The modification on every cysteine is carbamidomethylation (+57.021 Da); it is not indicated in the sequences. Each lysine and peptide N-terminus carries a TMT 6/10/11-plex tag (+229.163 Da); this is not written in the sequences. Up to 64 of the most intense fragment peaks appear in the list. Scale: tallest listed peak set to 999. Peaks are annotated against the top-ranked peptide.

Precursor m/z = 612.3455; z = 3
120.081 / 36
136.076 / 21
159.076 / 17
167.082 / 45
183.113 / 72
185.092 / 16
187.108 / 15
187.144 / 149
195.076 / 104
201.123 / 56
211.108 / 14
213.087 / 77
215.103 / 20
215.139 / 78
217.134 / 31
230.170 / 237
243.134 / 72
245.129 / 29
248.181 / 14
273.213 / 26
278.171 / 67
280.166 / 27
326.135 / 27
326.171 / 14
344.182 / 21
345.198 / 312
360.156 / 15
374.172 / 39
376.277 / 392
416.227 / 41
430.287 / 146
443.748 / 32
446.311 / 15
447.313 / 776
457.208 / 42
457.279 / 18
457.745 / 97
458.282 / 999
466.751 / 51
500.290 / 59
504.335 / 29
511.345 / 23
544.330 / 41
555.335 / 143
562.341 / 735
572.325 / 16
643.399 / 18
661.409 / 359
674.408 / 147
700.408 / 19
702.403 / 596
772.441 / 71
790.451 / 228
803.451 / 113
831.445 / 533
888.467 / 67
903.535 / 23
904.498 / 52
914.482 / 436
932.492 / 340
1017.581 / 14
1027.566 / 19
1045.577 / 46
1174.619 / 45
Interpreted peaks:
mz,ion
376.277,y1
447.313,y2
562.341,y3
661.409,y4
790.451,y5
903.535,y6
345.198,b1
458.282,b2
555.335,b3
702.403,b4
831.445,b5
932.492,b6
1045.577,b7
1174.619,b8
544.330,y3-H2O
643.399,y4-H2O
772.441,y5-H2O
914.482,b6-H2O
1027.566,b7-H2O
430.287,a2
674.408,a4
803.451,a5
904.498,a6
1017.581,a7
187.108,internal VD-CO
187.144,internal TL-CO
215.103,internal VD
215.139,internal TL
217.134,internal PF-CO
243.134,internal LE
245.129,internal PF
326.171,internal ETL-H2O
344.182,internal ETL
374.172,internal PFE
120.081,imm F
230.170,whole tag
ID: DLPFETLEVDAK, 99%
Calculated mass: 1834.0130 Da | Explained intensity: 87% | Bonds covered: 11 of 11 | Protein: Mitochondrial ribosomal protein L39 (Mrpl39, A0A8I6A9P7) | Position in protein: 210-221 | Residues whose order the peaks leave open: none

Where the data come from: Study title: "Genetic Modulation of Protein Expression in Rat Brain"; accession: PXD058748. Source organism: Rattus norvegicus. Sample conditions: material: whole brain. The proteins were cleaved with trypsin. Which instrument and fragmentation? Orbitrap Fusion and HCD.